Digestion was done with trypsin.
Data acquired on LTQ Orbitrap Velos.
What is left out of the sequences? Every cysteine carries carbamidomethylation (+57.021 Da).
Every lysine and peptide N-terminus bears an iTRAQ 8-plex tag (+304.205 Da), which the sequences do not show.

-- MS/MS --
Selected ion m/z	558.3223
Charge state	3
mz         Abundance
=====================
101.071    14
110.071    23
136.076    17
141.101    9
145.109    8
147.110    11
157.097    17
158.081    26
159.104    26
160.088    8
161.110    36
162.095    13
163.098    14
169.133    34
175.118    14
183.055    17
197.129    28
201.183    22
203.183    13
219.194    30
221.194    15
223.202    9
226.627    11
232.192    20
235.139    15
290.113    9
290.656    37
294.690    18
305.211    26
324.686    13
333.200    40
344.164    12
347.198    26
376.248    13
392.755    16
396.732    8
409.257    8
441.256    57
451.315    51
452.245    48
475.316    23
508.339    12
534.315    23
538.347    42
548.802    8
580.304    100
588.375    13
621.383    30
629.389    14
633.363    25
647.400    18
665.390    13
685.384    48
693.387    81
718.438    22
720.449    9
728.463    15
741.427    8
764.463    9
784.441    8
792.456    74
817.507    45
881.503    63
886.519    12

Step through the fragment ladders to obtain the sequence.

Taking the precursor at m/z 558.3223 with its charge of 3+, we get a neutral mass of 1671.945 Da.

y series, read from the C-terminus, starting from water plus a proton (19.018):
y1 451.315: +432.297 = K(+304.21)
y2 538.347: +87.032 = S
y3 685.384: +147.037 = M(+15.99)
y5 881.503: +196.119 = possibly P + V
Last y ion to MH+: 791.45 = a stretch that the mass alone does not identify

Here is the b series, read from the N-terminus and starting from a proton (1.007):
b1 452.245: +451.238 = M(+15.99) with the terminal +304.21
b2 580.304: +128.059 = Q
b3 693.387: +113.083 = L/I
b4 792.456: +99.069 = V

So far the sequence reads M[+15.9949]QLV{196.119}M[+15.9949]SK, with masses in place of the unread parts. Read L as L or I.

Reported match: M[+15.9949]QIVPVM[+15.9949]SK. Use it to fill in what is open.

PV weighs 196.121, for the gap of 196.119.
Calculated mass 1671.951 Da; observed 1671.945 Da.

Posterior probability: 0.99
Annotation:
immonium Q	101.071
cleaved tag	305.211
internal PVM[+15.9949]	344.164
y5-CH4SO^2	409.257
y5^2	441.256
y1	451.315
b1	452.245
y2	538.347
b2	580.304
y3-CH4SO	621.383
b3-CH4SO	629.389
a3	665.390
y3	685.384
b3	693.387
y4-CH4SO	720.449
a4	764.463
b4	792.456
y5-CH4SO	817.507
y5	881.503